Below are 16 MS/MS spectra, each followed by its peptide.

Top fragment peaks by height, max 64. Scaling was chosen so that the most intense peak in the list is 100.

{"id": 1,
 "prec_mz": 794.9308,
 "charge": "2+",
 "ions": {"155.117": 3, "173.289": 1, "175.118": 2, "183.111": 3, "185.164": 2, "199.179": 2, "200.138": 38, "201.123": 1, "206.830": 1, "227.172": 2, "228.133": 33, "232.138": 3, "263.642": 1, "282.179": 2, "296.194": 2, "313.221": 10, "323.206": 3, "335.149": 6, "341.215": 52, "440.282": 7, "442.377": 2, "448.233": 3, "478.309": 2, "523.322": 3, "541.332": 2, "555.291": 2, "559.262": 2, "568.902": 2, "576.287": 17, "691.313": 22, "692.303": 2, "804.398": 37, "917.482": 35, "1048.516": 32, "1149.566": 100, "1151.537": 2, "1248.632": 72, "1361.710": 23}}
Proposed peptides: {"NLLVTMLIDQLCGR": "very high, 99%"}
Monoisotopic mass: 1587.8477 Da; Backbone bonds with an ion: 12 of 13; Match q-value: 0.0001; Protein match: Acetyl-CoA carboxylase 1 (ACACA, Q13085); Neutral mass: 1587.847 Da
Peak labels:
ion	m/z
y1	175.118
VT-H2O internal	183.111
LL-CO internal	199.179
a2	200.138
VT internal	201.123
LL internal	227.172
b2	228.133
y2	232.138
a3	313.221
b3-H2O	323.206
y3	335.149
b3	341.215
b4	440.282
y4	448.233
b5-H2O	523.322
b5	541.332
y5-NH3	559.262
y5	576.287
y6	691.313
y7	804.398
y8	917.482
y9	1048.516
y10	1149.566
y11	1248.632
y12	1361.710

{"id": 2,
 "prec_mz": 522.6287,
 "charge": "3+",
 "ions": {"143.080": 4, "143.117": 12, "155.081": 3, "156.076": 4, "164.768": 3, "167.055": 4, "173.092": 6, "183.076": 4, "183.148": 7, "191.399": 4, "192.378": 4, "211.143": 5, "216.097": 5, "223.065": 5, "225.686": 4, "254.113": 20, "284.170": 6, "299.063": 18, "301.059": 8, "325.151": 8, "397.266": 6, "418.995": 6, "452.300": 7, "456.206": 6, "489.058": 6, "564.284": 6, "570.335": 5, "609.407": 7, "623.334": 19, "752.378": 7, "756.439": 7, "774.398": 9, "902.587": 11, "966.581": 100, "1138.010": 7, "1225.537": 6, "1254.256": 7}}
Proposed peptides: {"EAAASGLPLM(ox)VIIHK": "high, 90%"}
Monoisotopic mass: 1564.8647 Da; Backbone bonds with an ion: 4 of 14; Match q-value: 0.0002; Protein match: Thioredoxin domain-containing protein 12 (TXNDC12, O95881); Neutral mass: 1564.864 Da
Peak labels:
ion	m/z
AA internal	143.080
a2	173.092
b2-H2O	183.076
LP-CO internal	183.148
LP internal	211.143
ASG internal	216.097
b3-H2O	254.113
y2	284.170
b4-H2O	325.151
PLM(ox)VI internal	570.335
y5	609.407
y6	756.439
y8-CH4SO	902.587
y8	966.581

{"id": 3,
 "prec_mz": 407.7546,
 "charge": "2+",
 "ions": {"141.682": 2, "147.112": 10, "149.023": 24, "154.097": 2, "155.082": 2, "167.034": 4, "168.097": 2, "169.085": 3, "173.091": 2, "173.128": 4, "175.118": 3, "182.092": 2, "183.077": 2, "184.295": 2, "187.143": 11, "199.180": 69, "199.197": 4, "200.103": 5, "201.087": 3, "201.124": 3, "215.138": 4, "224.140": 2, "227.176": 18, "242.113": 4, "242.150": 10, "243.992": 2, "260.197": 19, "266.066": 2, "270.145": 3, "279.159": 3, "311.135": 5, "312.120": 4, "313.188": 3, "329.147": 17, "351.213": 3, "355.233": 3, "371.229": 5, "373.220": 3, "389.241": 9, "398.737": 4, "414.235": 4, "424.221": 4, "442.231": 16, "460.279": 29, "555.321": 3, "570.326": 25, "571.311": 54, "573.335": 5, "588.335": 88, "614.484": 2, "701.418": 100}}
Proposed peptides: {"LLQEALK": "high, 85%", "LLQAELK": "very low, 10%"}
Monoisotopic mass: 813.4960 Da; Backbone bonds with an ion: 5 of 6; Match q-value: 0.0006; Protein match: Surfeit locus protein 6 (SURF6, O75683); Neutral mass: 813.495 Da
Peak labels (first sequence):
ion	m/z
y1	147.112
EA-CO internal	173.091
EA-H2O internal	183.077
a2	199.180
EA internal	201.087
b2	227.176
LQ internal	242.150
y2	260.197
QEA-H2O internal	311.135
QEA internal	329.147
y6++	351.213
b3	355.233
LQEA internal	442.231
y4	460.279
y5-H2O	570.326
y5-NH3	571.311
y5	588.335
y6	701.418

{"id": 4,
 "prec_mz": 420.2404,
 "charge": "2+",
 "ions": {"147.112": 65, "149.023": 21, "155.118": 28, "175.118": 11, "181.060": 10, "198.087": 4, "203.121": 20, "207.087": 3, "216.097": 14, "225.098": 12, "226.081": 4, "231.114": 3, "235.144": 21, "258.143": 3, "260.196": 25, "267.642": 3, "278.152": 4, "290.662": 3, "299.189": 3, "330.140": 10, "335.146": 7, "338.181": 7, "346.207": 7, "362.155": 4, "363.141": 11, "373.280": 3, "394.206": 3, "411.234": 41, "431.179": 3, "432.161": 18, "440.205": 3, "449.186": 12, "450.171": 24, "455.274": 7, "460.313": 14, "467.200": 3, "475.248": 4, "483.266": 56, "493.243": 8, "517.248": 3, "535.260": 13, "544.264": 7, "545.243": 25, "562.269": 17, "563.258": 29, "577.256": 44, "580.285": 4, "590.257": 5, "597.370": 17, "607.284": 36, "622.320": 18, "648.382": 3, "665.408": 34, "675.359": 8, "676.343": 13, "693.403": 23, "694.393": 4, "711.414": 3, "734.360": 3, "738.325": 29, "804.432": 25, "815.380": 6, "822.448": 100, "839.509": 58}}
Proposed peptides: {"QNHSILK": "very high, 99%"}
Monoisotopic mass: 838.4661 Da; Backbone bonds with an ion: 6 of 6; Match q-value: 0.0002; Protein match: BAG family molecular chaperone regulator 5 (BAG5, Q9UL15); Neutral mass: 838.466 Da
Peak labels:
ion	m/z
y1	147.112
b2-H2O	225.098
b2-NH3	226.081
y2	260.196
y5++	299.189
b6-H2O++	338.181
b3-H2O	362.155
b3-NH3	363.141
y3	373.280
prec-H2O++	411.234
b4-H2O	449.186
b4-NH3	450.171
y4	460.313
b4	467.200
b5-H2O	562.269
b5-NH3	563.258
b5	580.285
y5	597.370
b6-H2O	675.359
b6-NH3	676.343
y6-H2O	693.403
y6-NH3	694.393
y6	711.414

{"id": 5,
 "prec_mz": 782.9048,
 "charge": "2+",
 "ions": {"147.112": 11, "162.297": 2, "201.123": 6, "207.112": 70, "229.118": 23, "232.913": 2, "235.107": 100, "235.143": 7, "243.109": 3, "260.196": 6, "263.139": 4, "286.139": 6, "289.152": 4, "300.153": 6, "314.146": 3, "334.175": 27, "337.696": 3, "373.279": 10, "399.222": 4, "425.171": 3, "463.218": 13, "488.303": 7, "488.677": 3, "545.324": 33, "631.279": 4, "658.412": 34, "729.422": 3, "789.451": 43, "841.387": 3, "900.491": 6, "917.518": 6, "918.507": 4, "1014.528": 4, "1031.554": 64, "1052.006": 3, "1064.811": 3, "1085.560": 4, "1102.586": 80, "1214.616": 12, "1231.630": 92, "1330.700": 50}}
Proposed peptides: {"AYVEANQMLGDLIK": "very high, 99%"}
Monoisotopic mass: 1563.7967 Da; Backbone bonds with an ion: 12 of 13; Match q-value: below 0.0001; Protein match: Pyruvate carboxylase, mitochondrial (PC, P11498); Neutral mass: 1563.795 Da
Peak labels:
ion	m/z
y1	147.112
VE-CO internal	201.123
a2	207.112
VE internal	229.118
b2	235.107
YV-CO internal	235.143
NQ internal	243.109
y2	260.196
YV internal	263.139
LGD internal	286.139
VEA internal	300.153
ANQ internal	314.146
b3	334.175
y3	373.279
LGDL internal	399.222
b4	463.218
y4	488.303
y5	545.324
y6	658.412
y7	789.451
y8-NH3	900.491
y8	917.518
y9-NH3	1014.528
y9	1031.554
y10-NH3	1085.560
y10	1102.586
y11-NH3	1214.616
y11	1231.630
y12	1330.700

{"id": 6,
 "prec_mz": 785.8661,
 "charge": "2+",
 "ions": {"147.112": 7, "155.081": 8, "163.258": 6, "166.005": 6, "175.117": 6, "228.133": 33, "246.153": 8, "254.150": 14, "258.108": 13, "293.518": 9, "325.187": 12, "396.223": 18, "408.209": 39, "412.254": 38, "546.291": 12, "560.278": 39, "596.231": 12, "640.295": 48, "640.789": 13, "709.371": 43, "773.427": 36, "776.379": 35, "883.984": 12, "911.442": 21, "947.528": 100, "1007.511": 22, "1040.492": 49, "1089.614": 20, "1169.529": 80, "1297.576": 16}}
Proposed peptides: {"SSVQEECVSTISSSK": "very high, 99%"}
Monoisotopic mass: 1569.7192 Da; Backbone bonds with an ion: 7 of 14; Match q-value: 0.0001; Protein match: tRNA methyltransferase 10 homolog C (TRMT10C, Q7L0Y3); Neutral mass: 1569.718 Da
Peak labels:
ion	m/z
y1	147.112
VQ internal	228.133
QE internal	258.108
y4	408.209
y12-H2O++	640.295
y12-NH3++	640.789
y7	709.371
y9	911.442
y10	1040.492
y11	1169.529
y12	1297.576

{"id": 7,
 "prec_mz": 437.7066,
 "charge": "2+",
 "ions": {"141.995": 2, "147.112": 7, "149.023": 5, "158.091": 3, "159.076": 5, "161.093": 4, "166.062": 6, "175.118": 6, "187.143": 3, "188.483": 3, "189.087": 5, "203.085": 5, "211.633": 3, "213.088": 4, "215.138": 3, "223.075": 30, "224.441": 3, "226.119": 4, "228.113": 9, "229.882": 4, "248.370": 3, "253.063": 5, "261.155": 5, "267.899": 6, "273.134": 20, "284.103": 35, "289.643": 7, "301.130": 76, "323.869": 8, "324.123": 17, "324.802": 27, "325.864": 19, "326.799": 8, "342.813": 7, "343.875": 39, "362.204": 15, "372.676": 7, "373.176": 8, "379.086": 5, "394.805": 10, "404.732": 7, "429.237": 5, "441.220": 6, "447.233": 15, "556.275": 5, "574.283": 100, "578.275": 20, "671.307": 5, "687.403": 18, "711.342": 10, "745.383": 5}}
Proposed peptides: {"YHPDTNK": "very high, 99%"}
Monoisotopic mass: 873.3981 Da; Backbone bonds with an ion: 5 of 6; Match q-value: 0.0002; Protein match: DnaJ homolog subfamily A member 3, mitochondrial (DNAJA3, Q96EY1); Neutral mass: 873.399 Da
Peak labels:
ion	m/z
y1	147.112
y2	261.155
a2	273.134
b2	301.130
y3	362.204
y5-H2O	556.275
y5	574.283
y6	711.342

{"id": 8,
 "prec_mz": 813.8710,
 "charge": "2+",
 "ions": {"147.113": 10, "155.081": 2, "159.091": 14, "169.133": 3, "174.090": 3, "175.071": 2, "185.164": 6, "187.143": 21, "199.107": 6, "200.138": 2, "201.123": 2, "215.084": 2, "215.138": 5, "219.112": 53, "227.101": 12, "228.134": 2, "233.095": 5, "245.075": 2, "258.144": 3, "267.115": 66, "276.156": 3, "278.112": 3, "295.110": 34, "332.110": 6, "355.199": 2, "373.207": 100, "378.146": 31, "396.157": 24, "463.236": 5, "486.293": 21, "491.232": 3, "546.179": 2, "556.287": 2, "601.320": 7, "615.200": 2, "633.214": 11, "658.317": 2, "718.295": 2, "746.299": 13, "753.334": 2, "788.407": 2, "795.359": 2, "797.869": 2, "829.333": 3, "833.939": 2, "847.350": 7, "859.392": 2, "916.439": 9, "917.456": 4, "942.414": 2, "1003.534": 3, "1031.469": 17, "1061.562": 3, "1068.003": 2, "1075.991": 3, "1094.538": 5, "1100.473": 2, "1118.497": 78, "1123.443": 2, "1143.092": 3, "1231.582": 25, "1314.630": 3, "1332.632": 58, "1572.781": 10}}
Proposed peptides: {"YMTISDEWDIPEK": "very high, 99%"}
Monoisotopic mass: 1625.7283 Da; Backbone bonds with an ion: 10 of 12; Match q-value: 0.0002; Protein match: Eukaryotic translation initiation factor 3 subunit B (EIF3B, P55884); Neutral mass: 1625.727 Da
Peak labels:
ion	m/z
y1	147.113
immonium W	159.091
TI-CO internal	187.143
PE-CO internal	199.107
IS internal	201.123
MT-H2O internal	215.084
TI internal	215.138
PE internal	227.101
MT internal	233.095
DE internal	245.075
y2-H2O	258.144
a2	267.115
y2	276.156
b2	295.110
SDE internal	332.110
y3-H2O	355.199
y3	373.207
b3-H2O	378.146
b3	396.157
y4	486.293
b4-H2O	491.232
DEWD internal	546.179
y5	601.320
y7	916.439
y8	1031.469
y9	1118.497
b9-H2O	1123.443
y10	1231.582
y11-H2O	1314.630
y11	1332.632

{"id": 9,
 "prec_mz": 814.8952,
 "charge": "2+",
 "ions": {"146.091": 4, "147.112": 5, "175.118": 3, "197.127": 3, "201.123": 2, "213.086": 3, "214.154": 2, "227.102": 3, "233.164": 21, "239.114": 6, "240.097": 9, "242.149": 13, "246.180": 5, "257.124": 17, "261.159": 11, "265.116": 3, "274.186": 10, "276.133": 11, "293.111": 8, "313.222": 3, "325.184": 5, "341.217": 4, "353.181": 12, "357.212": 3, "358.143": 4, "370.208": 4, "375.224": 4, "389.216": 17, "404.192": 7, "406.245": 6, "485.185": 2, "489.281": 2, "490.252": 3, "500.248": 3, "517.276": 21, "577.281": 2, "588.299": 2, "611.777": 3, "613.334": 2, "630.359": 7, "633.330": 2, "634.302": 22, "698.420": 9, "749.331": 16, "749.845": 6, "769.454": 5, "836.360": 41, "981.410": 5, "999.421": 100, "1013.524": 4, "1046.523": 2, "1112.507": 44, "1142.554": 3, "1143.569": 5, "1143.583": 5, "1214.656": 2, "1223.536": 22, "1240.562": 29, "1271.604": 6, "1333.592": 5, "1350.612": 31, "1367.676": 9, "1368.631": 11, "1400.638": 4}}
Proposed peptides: {"LFQQIYSDGSDEVK": "very high, 99%"}
Monoisotopic mass: 1627.7730 Da; Backbone bonds with an ion: 12 of 13; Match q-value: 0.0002; Protein match: Protein SGT1 homolog (SUGT1, Q9Y2Z0); Neutral mass: 1627.776 Da
Peak labels:
ion	m/z
y1	147.112
QI-CO internal	214.154
a2	233.164
QI internal	242.149
y2	246.180
QQ internal	257.124
b2	261.159
FQ internal	276.133
y3-H2O	357.212
QQI internal	370.208
y3	375.224
b3	389.216
FQQ internal	404.192
a4	489.281
y4	490.252
b4-NH3	500.248
b4	517.276
y5	577.281
y11-H2O++	611.777
b5-NH3	613.334
b5	630.359
y6	634.302
y7	749.331
y8	836.360
y9-H2O	981.410
y9	999.421
y10	1112.507
y11-NH3	1223.536
y11	1240.562
y12-H2O	1350.612
y12	1368.631

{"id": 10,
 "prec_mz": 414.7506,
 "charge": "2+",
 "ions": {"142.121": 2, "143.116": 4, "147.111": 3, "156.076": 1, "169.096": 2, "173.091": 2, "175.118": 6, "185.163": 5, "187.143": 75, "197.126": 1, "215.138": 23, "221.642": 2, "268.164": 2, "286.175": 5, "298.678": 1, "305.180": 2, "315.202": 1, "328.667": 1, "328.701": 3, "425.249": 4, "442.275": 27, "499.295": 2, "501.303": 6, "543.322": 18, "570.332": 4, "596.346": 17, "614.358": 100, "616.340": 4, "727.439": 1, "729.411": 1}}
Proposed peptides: {"TLATPAVR": "very high, 99%"}
Monoisotopic mass: 827.4865 Da; Backbone bonds with an ion: 5 of 7; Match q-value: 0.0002; Protein match: Lipoamide acyltransferase component of branched-chain alpha-keto acid dehydrogenase complex, mitochondrial (DBT, P11182); Neutral mass: 827.487 Da
Peak labels:
ion	m/z
PA internal	169.096
AT internal	173.091
y1	175.118
a2	187.143
b2-H2O	197.126
b2	215.138
y4++	221.642
b3-H2O	268.164
b3	286.175
y6-H2O++	298.678
y4-NH3	425.249
y4	442.275
y5	543.322
y6-H2O	596.346
y6	614.358
y7	727.439

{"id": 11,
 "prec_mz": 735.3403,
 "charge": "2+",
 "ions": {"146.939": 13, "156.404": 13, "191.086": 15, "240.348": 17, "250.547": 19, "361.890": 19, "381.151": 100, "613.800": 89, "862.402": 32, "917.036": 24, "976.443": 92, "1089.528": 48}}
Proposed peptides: {"DQHLNNSSSSPQR": "high, 90%"}
Monoisotopic mass: 1468.6655 Da; Backbone bonds with an ion: 4 of 12; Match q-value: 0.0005; Protein match: Pericentriolar material 1 protein (PCM1, Q15154); Neutral mass: 1468.666 Da
Peak labels:
ion	m/z
b3	381.151
y11++	613.800
y8	862.402
y9	976.443
y10	1089.528

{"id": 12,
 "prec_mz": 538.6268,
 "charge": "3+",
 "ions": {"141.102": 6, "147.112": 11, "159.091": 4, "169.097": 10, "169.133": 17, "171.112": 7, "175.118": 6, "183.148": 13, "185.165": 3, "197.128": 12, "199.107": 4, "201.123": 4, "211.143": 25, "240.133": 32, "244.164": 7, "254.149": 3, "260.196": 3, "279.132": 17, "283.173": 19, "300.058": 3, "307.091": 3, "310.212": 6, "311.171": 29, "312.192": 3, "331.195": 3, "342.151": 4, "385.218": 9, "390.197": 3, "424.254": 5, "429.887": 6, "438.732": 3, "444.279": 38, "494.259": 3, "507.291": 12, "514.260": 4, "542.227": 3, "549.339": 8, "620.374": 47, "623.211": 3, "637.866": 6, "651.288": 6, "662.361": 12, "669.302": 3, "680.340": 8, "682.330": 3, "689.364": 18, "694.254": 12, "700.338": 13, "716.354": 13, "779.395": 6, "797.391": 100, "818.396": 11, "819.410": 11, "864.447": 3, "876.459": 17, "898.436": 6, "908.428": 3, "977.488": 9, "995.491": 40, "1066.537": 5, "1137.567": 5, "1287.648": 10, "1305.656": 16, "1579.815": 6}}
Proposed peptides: {"NPEVGLKPVWYSPK": "high, 90%"}
Monoisotopic mass: 1612.8613 Da; Backbone bonds with an ion: 6 of 13; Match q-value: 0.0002; Protein match: Bifunctional glutamate/proline--tRNA ligase (EPRS1, P07814); Neutral mass: 1612.859 Da
Peak labels:
ion	m/z
y1	147.112
immonium W	159.091
y2	244.164
y3	331.195
y7++	438.732
y4	494.259
y5	680.340
y7	876.459

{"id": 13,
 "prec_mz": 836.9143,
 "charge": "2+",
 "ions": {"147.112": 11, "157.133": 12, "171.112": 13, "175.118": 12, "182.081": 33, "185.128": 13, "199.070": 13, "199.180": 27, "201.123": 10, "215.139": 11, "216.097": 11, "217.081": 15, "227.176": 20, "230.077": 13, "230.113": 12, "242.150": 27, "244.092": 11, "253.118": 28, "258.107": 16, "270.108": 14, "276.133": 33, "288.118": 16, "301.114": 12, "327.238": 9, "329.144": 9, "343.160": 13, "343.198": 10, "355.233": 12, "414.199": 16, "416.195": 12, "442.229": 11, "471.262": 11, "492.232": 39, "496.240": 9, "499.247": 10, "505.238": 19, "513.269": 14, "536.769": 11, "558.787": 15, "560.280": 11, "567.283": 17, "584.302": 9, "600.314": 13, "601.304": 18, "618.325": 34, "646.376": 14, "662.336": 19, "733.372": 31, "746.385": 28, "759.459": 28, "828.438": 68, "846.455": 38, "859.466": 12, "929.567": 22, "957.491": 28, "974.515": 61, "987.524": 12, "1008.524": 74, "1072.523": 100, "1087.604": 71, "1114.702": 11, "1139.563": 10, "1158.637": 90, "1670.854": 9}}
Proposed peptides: {"LLENMPM(ox)PWEQIR": "high, 90%"}
Monoisotopic mass: 1671.8113 Da; Backbone bonds with an ion: 4 of 12; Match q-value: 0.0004; Protein match: Pre-mRNA-processing-splicing factor 8 (PRPF8, Q6P2Q9); Neutral mass: 1671.814 Da
Peak labels:
ion	m/z
y1	175.118
a2	199.180
b2	227.176
y8++	536.769
b5	601.304
y6	828.438
y8-CH4SO	1008.524
y8	1072.523
y9-CH4SO	1139.563

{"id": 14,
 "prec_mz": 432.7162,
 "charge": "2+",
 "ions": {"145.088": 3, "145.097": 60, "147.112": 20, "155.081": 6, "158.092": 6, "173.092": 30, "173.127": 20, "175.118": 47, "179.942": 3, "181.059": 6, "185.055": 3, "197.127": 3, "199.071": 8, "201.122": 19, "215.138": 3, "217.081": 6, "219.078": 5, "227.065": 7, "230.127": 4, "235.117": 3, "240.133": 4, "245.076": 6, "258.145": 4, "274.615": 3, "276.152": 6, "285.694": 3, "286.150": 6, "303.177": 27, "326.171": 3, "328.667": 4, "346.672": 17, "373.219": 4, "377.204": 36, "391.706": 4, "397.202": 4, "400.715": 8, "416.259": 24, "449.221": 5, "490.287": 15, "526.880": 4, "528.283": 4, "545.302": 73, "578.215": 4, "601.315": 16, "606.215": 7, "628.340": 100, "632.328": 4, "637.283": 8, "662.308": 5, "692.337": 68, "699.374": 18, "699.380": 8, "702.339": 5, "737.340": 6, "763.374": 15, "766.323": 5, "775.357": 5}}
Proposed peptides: {"TAM(ox)ELQR": "very high, 99%"}
Monoisotopic mass: 863.4171 Da; Backbone bonds with an ion: 6 of 6; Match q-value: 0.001; Protein match: SWI/SNF-related matrix-associated actin-dependent regulator of chromatin subfamily A member 5 (SMARCA5, O60264); Neutral mass: 863.418 Da
Peak labels:
ion	m/z
a2	145.097
b2-H2O	155.081
y1-NH3	158.092
b2	173.092
y1	175.118
AM(ox) internal	219.078
y2-NH3	286.150
y2	303.177
y5++	346.672
prec-CH4SO++	400.715
y3	416.259
y4	545.302
y5-CH4SO	628.340
y5	692.337
y6-CH4SO	699.374
y6	763.374

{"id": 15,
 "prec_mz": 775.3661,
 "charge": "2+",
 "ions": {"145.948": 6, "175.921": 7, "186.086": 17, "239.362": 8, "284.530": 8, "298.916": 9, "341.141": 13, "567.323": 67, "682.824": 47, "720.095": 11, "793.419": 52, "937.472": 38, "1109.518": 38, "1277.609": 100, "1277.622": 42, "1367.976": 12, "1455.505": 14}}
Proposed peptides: {"GQSPAGDGSPEPPTPR": "high, 90%"}
Monoisotopic mass: 1548.7168 Da; Backbone bonds with an ion: 6 of 15; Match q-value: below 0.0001; Protein match: Nucleolar protein 6 (NOL6, Q9H6R4); Neutral mass: 1548.718 Da
Peak labels:
ion	m/z
b2	186.086
y5	567.323
y14++	682.824
y7	793.419
y9	937.472
y11	1109.518
y13	1277.609

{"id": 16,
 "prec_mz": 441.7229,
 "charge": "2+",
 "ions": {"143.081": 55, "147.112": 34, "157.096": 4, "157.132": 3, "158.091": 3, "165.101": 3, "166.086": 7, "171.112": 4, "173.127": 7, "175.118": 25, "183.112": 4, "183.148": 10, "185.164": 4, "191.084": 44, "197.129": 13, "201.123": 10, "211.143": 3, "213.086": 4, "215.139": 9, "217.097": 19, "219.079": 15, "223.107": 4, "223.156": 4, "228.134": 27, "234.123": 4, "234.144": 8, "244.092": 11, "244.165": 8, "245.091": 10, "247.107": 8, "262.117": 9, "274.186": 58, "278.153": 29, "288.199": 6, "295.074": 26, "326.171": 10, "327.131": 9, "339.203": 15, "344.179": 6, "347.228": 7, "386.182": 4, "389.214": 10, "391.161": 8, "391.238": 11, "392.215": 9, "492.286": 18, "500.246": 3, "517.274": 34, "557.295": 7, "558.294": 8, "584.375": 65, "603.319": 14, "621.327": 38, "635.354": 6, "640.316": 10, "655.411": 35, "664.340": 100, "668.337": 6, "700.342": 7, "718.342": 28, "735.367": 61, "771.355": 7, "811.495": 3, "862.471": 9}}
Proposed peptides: {"FNETLMK": "very high, 99%"}
Monoisotopic mass: 881.4317 Da; Backbone bonds with an ion: 6 of 6; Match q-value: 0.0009; Protein match: WD repeat-containing protein 36 (WDR36, Q8NI36); Neutral mass: 881.431 Da
Peak labels:
ion	m/z
y1	147.112
a2	234.123
b2-NH3	245.091
b2	262.117
y2	278.153
ETL-H2O internal	326.171
ETL internal	344.179
b3	391.161
y3	391.238
y4	492.286
y5-H2O	603.319
y5	621.327
y6-NH3	718.342
y6	735.367

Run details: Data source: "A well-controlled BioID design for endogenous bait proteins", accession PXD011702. Species: Homo sapiens. Peptides were produced with trypsin as the protease. Acquisition was done on Q Exactive. Charge deconvolution was applied to those fragments whose charge was readable.